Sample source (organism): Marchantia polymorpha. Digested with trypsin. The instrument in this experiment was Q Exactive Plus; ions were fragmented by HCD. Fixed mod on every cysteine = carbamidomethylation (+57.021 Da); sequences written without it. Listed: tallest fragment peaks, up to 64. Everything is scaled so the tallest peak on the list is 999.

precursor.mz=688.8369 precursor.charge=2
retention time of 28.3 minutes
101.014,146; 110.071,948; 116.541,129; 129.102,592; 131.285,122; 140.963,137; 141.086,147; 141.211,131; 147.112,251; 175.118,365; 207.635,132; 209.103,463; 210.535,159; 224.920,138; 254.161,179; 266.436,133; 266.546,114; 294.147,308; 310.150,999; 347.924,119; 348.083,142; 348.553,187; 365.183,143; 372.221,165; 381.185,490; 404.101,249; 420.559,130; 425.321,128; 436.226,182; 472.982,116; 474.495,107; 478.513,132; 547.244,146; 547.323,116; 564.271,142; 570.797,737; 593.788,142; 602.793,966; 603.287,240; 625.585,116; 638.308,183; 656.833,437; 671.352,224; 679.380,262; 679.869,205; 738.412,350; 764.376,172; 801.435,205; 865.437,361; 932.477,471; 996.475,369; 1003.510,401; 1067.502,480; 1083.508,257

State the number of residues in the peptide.
It has 13 residues.

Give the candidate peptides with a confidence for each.
TAHAMTSLQAAM(ox)K (prob. 99%)

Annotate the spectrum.
110.071 → Imm-H
129.102 → y1-H2O
147.112 → y1
209.103 → internal AH
294.147 → y2
310.150 → b3
365.183 → y3
372.221 → y4-CH4SO
381.185 → b4
436.226 → y4
547.244 → y5-NH3
564.271 → y5
593.788 → y11-H2O++
602.793 → y11++
638.308 → y12++
656.833 → precursor-CH4SO++
764.376 → y7
801.435 → y8-CH4SO
865.437 → y8
932.477 → y9-CH4SO
996.475 → y9
1003.510 → y10-CH4SO
1067.502 → y10
1083.508 → b11

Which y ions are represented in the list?
y1, y2, y3, y4, y5, y7, y8, y9, y10, y11 and y12.

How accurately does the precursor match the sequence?
Expected m/z 688.8367; deviation +0.3 ppm.

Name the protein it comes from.
Peptidase M1 leukotriene A4 hydrolase/aminopeptidase C-terminal domain-containing protein (AXG93_3102s1340, A0A176W8A8), residues 399 to 411.

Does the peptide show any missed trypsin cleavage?
No missed cleavages.